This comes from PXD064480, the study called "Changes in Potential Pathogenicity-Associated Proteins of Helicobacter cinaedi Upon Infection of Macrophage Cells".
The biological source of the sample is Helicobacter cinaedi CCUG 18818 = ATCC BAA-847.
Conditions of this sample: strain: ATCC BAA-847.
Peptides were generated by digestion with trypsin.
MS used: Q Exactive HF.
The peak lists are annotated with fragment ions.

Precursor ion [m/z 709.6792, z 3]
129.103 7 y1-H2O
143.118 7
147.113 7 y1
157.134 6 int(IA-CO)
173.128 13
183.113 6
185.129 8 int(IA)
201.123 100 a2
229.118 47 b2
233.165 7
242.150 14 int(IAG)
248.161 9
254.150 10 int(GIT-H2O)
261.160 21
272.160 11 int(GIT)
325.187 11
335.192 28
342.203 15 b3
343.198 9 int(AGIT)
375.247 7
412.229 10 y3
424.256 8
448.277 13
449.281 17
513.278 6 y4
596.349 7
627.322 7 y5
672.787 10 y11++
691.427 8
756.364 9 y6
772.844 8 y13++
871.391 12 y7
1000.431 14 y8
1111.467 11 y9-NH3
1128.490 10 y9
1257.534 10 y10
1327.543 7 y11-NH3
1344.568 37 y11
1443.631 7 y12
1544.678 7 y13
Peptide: DIIAGITVSEQEDENTHQK [0.99]
Formula: C88H143N25O36
Monoisotopic mass: 2126.0128 Da
Backbone bonds with an ion: 14 of 18
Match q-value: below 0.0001
Neutral mass: 2126.016 Da
Residues the ladder does not order: D1-I2, A4-I6, H17-Q18